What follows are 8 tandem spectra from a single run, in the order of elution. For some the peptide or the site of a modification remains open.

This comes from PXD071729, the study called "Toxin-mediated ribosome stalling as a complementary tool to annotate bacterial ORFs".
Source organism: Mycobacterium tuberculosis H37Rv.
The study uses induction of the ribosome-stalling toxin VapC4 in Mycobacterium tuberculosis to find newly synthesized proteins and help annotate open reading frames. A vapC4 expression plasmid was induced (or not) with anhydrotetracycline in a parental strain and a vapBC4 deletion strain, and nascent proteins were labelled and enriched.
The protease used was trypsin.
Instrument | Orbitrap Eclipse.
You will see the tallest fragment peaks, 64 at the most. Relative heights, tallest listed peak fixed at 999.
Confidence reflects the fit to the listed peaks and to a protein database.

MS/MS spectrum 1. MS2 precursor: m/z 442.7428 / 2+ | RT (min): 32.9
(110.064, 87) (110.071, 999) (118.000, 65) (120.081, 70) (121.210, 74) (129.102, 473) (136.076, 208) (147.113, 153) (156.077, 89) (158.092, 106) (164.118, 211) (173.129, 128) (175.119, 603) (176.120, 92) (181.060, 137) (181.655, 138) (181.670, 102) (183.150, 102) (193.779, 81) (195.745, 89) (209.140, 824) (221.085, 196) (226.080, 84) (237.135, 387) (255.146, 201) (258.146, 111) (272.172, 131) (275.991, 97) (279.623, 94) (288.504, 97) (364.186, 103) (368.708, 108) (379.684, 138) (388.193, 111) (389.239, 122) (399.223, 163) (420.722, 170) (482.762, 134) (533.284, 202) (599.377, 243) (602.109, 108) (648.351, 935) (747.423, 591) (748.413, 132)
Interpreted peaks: no assignments
Top candidate: unidentified

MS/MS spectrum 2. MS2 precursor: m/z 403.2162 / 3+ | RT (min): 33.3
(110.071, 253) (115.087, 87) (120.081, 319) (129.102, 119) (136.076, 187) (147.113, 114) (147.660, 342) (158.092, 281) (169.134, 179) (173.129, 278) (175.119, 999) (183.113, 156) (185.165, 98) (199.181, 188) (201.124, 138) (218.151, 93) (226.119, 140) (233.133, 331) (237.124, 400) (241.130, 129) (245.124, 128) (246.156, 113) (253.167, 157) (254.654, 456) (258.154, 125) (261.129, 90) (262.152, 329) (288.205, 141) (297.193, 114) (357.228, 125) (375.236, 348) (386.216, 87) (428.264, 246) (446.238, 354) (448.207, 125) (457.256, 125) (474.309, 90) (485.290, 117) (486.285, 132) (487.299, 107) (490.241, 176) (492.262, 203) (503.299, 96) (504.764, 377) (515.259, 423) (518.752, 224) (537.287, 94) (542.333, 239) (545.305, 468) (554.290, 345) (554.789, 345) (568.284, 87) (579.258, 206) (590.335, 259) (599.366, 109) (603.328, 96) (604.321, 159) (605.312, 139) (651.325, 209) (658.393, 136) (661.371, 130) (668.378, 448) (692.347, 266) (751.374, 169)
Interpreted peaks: no assignments
Top candidate: no reliable match

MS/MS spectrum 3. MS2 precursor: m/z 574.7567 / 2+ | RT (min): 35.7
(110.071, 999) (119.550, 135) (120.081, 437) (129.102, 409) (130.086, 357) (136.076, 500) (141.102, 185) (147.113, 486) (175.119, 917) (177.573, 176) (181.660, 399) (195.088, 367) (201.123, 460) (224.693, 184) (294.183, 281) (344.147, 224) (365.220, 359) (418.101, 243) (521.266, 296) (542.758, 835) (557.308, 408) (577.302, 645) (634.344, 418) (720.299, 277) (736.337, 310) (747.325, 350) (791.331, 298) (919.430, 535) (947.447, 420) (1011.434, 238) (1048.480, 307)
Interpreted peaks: y1 +K = 147.113, y2 +F = 294.183, y3 +A = 365.220, y5 +PD = 577.302, y9 = 1011.434, b2 +HG = 195.088, y1-H2O = 129.102, y1-NH3 = 130.086, y9-CH4SO = 947.447, b7-CH4SO = 720.299, b8-CH4SO = 791.331, precursor-CH4SO 2+ = 542.758, imm(H) = 110.071, imm(F) = 120.081
Top candidate: HGM(+15.99)TEPDAFK [0.99]
PTMs: oxidation on M3

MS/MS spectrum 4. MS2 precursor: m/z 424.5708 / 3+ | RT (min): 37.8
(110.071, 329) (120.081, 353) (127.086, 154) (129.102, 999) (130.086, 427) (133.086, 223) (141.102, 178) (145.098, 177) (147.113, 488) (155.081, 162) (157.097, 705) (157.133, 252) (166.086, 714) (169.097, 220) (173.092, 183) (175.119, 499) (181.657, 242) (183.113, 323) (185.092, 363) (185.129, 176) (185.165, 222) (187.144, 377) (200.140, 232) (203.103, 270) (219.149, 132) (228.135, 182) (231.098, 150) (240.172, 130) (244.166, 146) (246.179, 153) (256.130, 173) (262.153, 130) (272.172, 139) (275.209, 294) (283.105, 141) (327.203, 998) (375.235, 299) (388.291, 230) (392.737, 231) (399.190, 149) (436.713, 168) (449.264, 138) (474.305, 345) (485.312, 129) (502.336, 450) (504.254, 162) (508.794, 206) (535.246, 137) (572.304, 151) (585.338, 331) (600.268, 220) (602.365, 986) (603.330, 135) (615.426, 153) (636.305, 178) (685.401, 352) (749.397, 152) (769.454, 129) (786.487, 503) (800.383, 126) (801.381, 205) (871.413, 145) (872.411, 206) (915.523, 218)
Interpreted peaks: y1 +K = 147.113, y2 +K = 275.209, y3 +L = 388.291, y4 +N = 502.336, y5 +L = 615.426, y7 +GN = 786.487, y8 +E = 915.523, y9 2+ +T = 508.794, b2 +SP = 185.092, b3 +A = 256.130, y1-H2O = 129.102, y1-NH3 = 130.086, y4-NH3 = 485.312, y7-NH3 = 769.454, y8-H2O 2+ = 449.264, a2 = 157.097, a3 = 228.135, int PATE = 399.190
Top candidate: SPATEGNLNLKK [0.99]
PTMs: none

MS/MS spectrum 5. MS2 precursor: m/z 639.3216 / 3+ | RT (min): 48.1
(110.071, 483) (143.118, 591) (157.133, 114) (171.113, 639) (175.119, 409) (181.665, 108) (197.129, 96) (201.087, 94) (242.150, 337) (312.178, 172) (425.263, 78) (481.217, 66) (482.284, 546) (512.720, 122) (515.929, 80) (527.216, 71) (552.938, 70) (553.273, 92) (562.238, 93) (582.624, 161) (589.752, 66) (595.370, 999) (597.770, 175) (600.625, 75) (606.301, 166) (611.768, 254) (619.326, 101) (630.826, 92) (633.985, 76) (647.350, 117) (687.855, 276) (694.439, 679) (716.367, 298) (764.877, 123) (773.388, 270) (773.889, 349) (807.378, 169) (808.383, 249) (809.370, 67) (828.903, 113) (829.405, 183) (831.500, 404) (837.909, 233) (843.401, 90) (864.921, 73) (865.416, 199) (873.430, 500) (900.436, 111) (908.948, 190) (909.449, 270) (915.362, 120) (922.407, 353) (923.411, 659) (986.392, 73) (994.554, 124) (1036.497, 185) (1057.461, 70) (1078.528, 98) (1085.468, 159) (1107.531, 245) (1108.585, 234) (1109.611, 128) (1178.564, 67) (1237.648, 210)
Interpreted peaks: y1 +R = 175.119, y2 +H = 312.178, y3 +L = 425.263, y4 +G = 482.284, y5 +L = 595.370, y6 +V = 694.439, y7 +H = 831.500, y8 +Y = 994.554, y10 +EN = 1237.648, y10 2+ = 619.326, y11 2+ +H = 687.855, y12 2+ +G = 716.367, y13 2+ +N = 773.388, y14 2+ +E = 837.909, y15 2+ +A = 873.430, y15 3+ = 582.624, y16 2+ +A = 908.948, y16 3+ = 606.301, b2 +VA = 171.113, b3 +A = 242.150, b9 = 922.407, b10 +Y = 1085.468, b11 2+ +H = 611.768, y13-NH3 2+ = 764.877, y14-H2O 2+ = 828.903, y14-NH3 2+ = 829.405, y15-NH3 2+ = 864.921, y16-NH3 2+ = 900.436, a2 = 143.118, int AE = 201.087, imm(H) = 110.071, y13 2+ M+1 = 773.889, y16 2+ M+1 = 909.449
Top candidate: VAAENGHENYHVLGLHR [0.99]
PTMs: none

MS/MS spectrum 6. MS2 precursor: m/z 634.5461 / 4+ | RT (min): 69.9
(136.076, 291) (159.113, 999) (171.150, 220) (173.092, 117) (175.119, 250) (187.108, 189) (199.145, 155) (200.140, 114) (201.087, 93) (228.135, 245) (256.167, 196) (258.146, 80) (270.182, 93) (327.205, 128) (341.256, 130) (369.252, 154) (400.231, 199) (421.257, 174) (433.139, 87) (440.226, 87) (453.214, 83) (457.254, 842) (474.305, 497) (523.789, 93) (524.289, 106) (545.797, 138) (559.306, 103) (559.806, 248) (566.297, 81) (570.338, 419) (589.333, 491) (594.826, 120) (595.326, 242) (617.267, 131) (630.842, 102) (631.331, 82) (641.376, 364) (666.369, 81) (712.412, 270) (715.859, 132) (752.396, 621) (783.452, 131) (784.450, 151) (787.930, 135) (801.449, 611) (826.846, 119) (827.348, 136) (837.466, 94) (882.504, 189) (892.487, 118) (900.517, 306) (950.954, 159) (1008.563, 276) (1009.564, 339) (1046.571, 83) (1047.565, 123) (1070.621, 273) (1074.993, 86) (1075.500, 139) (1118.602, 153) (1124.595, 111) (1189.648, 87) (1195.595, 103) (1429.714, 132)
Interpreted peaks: y1 +R = 175.119, y4 +SLV = 474.305, y5 +D = 589.333, y6 +Y = 752.396, y11 = 1195.595, y13 +PH = 1429.714, y17 2+ = 950.954, y19 2+ +TM(+15.99) = 1074.993, b2 +SV = 187.108, b3 +A = 258.146, b6-H2O = 617.267, b16-H2O 2+ = 826.846, a2 = 159.113, imm(Y) = 136.076, b16-H2O 2+ M+1 = 827.348, y19 2+ M+1 = 1075.500
Top candidate: SVAETM(+15.99)GNYHPHGDASIYDSLVR [0.90]
PTMs: oxidation on M6
Another precursor seems to contribute: VVGIVPNSTALAK, charge 2, m/z 634.88; its peaks: b2 = 199.145, b3 = 256.167, b4 = 369.252, y8 = 801.449, y9 = 900.517, y11 = 1070.621

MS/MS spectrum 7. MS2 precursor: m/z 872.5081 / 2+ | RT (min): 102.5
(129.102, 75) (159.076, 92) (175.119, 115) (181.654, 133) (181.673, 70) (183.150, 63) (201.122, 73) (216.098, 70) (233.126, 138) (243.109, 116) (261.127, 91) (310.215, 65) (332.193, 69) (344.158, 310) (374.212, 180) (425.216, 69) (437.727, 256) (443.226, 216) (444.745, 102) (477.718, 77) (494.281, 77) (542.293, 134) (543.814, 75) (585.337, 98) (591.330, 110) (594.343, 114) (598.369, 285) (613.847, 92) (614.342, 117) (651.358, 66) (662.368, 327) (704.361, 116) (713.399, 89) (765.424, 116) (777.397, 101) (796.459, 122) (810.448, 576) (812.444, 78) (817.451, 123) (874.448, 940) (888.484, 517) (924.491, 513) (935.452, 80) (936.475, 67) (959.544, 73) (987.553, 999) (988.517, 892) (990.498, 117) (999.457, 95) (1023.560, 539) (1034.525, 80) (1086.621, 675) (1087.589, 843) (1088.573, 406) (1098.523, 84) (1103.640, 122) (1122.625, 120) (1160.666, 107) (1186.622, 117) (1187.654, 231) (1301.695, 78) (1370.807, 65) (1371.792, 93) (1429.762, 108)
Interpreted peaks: y8 = 796.459, y11 +PPL = 1103.640, y12 +G = 1160.666, y14 +PL = 1370.807, b2 +M(+15.99)L = 261.127, b3 +L = 374.212, y1-H2O = 129.102, y2-NH3 = 201.122, y11-NH3 = 1086.621, y11-NH3 2+ = 543.814, b3-CH4SO = 310.215
Top candidate: M(+15.99)LLPLGPPLPPDAVVAK [0.90]
PTMs: oxidation on M1
Another precursor seems to contribute: KAFLEDLAVVTGGQVVNPDAGM(+15.99)VLR, charge 3, m/z 872.47; its peaks: y1 = 175.119, y5 = 591.330, y6 = 662.368, b6 = 704.361, y7 = 777.397, b7 = 817.451, y8 = 874.448, b8 = 888.484, b9 = 987.553, y11 = 1186.622, b14 = 1429.762

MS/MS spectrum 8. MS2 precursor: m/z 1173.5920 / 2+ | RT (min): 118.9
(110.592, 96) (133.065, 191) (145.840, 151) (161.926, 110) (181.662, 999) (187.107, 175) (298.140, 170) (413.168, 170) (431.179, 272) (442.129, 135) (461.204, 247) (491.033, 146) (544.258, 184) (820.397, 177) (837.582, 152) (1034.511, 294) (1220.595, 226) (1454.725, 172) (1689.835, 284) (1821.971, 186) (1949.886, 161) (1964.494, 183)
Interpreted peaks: y10 = 1034.511, y12 +SV = 1220.595, y17 = 1689.835, b4 = 431.179, b5 +L = 544.258, b15 = 1454.725, b4-H2O = 413.168, a2 = 187.107, int PEA = 298.140
Top candidate: DVSELLPEATASVAALASMDEVK [0.90]
PTMs: none